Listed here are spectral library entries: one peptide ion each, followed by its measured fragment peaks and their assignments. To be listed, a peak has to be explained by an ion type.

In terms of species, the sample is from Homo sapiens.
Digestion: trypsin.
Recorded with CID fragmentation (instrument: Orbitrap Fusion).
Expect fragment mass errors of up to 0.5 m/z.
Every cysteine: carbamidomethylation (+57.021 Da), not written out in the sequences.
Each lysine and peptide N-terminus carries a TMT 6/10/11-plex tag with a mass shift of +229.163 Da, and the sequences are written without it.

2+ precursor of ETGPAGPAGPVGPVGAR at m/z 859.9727
331.18 16 a1
359.15 39 b1
460.17 26 b2
517.27 41 b3
556.25 34 y6
657.28 19 a5
685.31 44 b5
742.36 51 b6
752.37 29 y8
809.35 51 y9
850.84 64 prec-H2O(2+)
910.33 50 b8
967.38 44 b9
977.48 79 y11
978.52 19 y11 isotope
1034.44 71 y12
1135.58 19 a11
1163.55 45 b11
1202.62 76 y14
1220.57 24 b12
1259.61 74 y15
1360.64 100 y16
1544.67 21 b16
Posterior probability: 0.99

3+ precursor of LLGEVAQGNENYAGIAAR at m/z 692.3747
317.20 56 y3
406.84 24 b6(2+)
487.31 29 y5
499.52 23 b8(2+)
558.28 30 y6
568.35 26 y11(2+)
620.80 31 b10(2+)
632.23 22 y12(2+)
642.38 24 b4
686.66 19 prec-H2O(3+)
721.36 38 y7
741.46 35 b5
759.56 86 b12(2+)
794.99 47 b13(2+)
812.44 31 b6
823.43 37 b14(2+)
835.41 22 y8
880.14 100 b15(2+)
915.46 39 b16(2+)
940.47 20 b7
Posterior probability: 0.99

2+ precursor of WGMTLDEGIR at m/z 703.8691
345.14 20 y3
416.23 9 b1
473.28 10 b2
474.26 85 y4
604.23 9 b3
687.24 7 b4-H2O
688.32 8 b4-NH3
694.96 23 prec-H2O(2+)
818.30 8 b5
933.44 100 b6
934.42 11 y8
991.46 20 y9
1062.48 19 b7
1119.51 8 b8
1232.55 6 b9
Posterior probability: 0.99